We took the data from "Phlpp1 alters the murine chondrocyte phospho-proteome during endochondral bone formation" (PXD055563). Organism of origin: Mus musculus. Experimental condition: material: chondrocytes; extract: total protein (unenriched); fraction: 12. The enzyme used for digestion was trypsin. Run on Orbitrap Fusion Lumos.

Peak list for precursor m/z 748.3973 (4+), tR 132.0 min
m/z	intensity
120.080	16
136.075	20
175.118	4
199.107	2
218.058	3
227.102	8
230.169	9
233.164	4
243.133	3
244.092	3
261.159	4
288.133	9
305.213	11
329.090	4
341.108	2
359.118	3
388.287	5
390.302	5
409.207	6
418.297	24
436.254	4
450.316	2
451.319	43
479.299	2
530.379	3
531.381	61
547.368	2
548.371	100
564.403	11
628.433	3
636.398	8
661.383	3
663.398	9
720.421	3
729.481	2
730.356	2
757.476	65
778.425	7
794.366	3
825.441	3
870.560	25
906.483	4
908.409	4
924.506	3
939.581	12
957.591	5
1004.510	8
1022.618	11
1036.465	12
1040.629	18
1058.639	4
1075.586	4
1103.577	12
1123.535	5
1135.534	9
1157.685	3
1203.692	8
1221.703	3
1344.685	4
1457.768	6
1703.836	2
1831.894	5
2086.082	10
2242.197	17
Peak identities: 451.319: y1 +K(tmtpro); 548.371: y2 +P; 663.398: y3 +D; 778.425: y4 +D; 906.483: y5 +Q; 1123.535: y7 +GC(cam); 418.297: b1 +(tmtpro)-I; 531.381: b2 +I; 628.433: b3 +P; 757.476: b4 +E; 870.560: b5 +I; 957.591: b6 +S; 1058.639: b7 +T; 1221.703: b8 +Y; 939.581: b6-H2O; 1040.629: b7-H2O; 1203.692: b8-H2O; 390.302: a1; 729.481: a4; 199.107: internal PE-CO; 218.058: internal GC(cam); 227.102: internal PE; 233.164: internal FL-CO; 243.133: internal EI; 244.092: internal QD; 261.159: internal FL; 359.118: internal QDD; 120.080: F immonium; 136.075: Y immonium; 305.213: cleaved tag
Best candidate: (tmtpro)-IIPEISTYVGTFLEGC(cam)QDDPK(tmtpro) (very strong)
Modifications: a TMTpro tag on the N-terminus, carbamidomethylation on C16 and a TMTpro tag on K21 | Error: -0.1 ppm | Bond coverage: 14 of 20 | Protein match: Myb-binding protein 1A (Mybbp1a, Q7TPV4) | Location: 346-366 | Species: Mus musculus | Neutral mass: 2989.560 Da